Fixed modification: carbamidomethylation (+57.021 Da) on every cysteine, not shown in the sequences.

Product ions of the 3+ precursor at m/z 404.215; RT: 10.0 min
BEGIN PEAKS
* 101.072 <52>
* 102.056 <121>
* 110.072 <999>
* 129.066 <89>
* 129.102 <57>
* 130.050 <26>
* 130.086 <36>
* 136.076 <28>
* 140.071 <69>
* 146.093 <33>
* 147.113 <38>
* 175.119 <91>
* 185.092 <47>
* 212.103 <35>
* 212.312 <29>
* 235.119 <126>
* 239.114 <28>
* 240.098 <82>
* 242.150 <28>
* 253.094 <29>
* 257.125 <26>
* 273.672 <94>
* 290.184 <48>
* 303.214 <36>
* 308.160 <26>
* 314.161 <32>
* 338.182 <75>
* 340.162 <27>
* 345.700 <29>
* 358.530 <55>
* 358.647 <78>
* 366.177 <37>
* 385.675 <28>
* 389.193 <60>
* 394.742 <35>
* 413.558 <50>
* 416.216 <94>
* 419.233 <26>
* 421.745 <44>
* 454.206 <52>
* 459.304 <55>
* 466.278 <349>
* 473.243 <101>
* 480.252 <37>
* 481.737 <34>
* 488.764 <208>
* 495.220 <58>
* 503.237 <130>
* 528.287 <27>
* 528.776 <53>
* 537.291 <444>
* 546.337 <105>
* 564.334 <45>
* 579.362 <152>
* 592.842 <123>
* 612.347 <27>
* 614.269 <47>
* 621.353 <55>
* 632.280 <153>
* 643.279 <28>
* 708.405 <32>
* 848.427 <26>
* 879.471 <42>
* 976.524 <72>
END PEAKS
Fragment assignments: 102.056 immonium E | 110.072 immonium H | 129.102 y1-H2O | 130.086 y1-NH3 | 136.076 immonium Y | 147.113 y1 | 235.119 b2 | 290.184 y4^2 | 303.214 y2 | 314.161 b3-H2O | 345.700 y5-H2O^2 | 358.530 y9^3 | 366.177 int(PPGN) | 389.193 b4 | 466.278 y3 | 480.252 y8-NH3^2 | 488.764 y8^2 | 495.220 int(PPGNE) | 503.237 b5 | 528.287 y9-H2O^2 | 528.776 y9-NH3^2 | 537.291 y9^2 | 579.362 y4 | 614.269 b6-H2O | 632.280 b6 | 708.405 y5 | 879.471 y7 | 976.524 y8
What it could be:
1. HPPGNEIYRK (99%)
Modified residues: none
Molecular formula: C54H83N17O15
Theoretical neutral mass: 1209.6255 Da
Share of listed intensity explained: 65%
Bond coverage: 9 of 9
Protein: Histone acetyltransferase KAT5 (KAT5, Q92993)
Protein's organism: Homo sapiens
Measured neutral mass: 1209.623 Da
Order not shown by the fragments: none

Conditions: Taxon: Homo sapiens. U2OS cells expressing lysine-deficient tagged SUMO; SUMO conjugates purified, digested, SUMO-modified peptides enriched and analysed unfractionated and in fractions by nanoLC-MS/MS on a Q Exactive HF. Recorded for this sample: strain: U2OS; material: cells; method: Q Exactive HF; fraction: F3. Digestion enzyme: trypsin. Fragmentation was carried out by HCD.